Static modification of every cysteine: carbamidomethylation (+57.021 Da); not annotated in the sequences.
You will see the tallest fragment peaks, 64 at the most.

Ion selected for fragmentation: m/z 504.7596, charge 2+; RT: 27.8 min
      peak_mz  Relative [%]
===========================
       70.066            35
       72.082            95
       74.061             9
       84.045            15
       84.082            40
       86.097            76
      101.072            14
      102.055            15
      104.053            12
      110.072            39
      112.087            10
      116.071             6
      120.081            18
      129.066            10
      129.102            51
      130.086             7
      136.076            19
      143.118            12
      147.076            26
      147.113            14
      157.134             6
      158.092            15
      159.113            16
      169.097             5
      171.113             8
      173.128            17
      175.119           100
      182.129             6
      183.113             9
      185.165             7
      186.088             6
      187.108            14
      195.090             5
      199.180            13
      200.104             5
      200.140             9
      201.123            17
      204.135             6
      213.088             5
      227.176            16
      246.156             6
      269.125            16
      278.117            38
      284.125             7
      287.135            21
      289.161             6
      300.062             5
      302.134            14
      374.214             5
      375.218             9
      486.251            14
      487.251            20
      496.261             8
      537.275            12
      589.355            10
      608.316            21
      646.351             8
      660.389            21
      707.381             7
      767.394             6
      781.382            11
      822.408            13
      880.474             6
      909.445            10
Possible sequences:
* VSDVASQFR [0.99]
PTMs: none
Chemical formula: C43H69N13O15
Matched intensity: 38%
Bonds covered: 6 of 8
Protein match: PCI domain-containing protein (MXAN_1622, Q1DBU9)
Residues: 158-166
Protein's organism: Myxococcus xanthus
Order taken from the database: S6-F8
What each peak is:
175.119: y1 +R
537.275: y4 +SQF
608.316: y5 +A
707.381: y6 +V
822.408: y7 +D
909.445: y8 +S
187.108: b2 +VS
302.134: b3 +D
158.092: y1-NH3
169.097: b2-H2O
284.125: b3-H2O
159.113: a2
269.125: internal-ASQ-H2O
287.135: internal-ASQ
72.082: immonium V
84.045: immonium Q-NH3
101.072: immonium Q
112.087: immonium R-NH3
120.081: immonium F

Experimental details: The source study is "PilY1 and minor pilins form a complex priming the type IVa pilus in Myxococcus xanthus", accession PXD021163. Origin (species): Myxococcus xanthus DK 1622. Conditions of this sample: strain: DK1622 derivative. The digesting enzyme was trypsin. Instrument = Q Exactive.